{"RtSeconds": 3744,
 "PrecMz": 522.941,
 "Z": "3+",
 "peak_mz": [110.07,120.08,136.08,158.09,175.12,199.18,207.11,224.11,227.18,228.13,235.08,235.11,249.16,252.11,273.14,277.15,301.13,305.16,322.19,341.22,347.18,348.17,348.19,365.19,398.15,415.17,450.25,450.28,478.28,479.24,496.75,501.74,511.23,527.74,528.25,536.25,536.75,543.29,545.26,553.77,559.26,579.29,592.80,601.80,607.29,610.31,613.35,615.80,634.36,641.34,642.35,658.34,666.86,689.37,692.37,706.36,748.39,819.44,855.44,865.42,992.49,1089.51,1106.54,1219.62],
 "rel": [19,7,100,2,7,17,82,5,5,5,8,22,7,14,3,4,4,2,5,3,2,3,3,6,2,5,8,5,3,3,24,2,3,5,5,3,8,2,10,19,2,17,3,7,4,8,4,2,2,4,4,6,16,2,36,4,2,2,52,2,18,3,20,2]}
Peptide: AYLINHYLEQFR - 50% or AYLLNHYLEQFR - 50%
Precursor neutral mass: 1565.801 Da
Matched peaks under the best match: 175.12 -> y1; 322.19 -> y2; 450.25 -> y3; 579.29 -> y4; 692.37 -> y5; 855.44 -> y6; 992.49 -> y7; 496.75 -> y7^2; 1106.54 -> y8; 553.77 -> y8^2; 1219.62 -> y9; 610.31 -> y9^2; 666.86 -> y10^2; 748.39 -> y11^2; 235.11 -> b2; 348.19 -> b3; 158.09 -> y1-NH3; 305.16 -> y2-NH3; 1089.51 -> y8-NH3; 545.26 -> y8-NH3^2; 601.80 -> y9-NH3^2; 658.34 -> y10-NH3^2; 207.11 -> a2; 199.18 -> int LI-CO; 224.11 -> int NH-CO; 227.18 -> int LI; 228.13 -> int IN; 249.16 -> int YL-CO; 252.11 -> int NH; 273.14 -> int HY-CO; 277.15 -> int YL; 301.13 -> int HY; 341.22 -> int LIN; 365.19 -> int INH; 415.17 -> int NHY; 478.28 -> int LINH; 110.07 -> imm. H; 120.08 -> imm. F; 136.08 -> imm. Y

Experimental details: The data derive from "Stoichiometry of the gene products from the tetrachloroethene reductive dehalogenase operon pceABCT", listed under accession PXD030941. Sample from Dehalobacter restrictus. The digestion used trypsin. Precursors were fragmented using HCD; instrument: Orbitrap Exploris 480.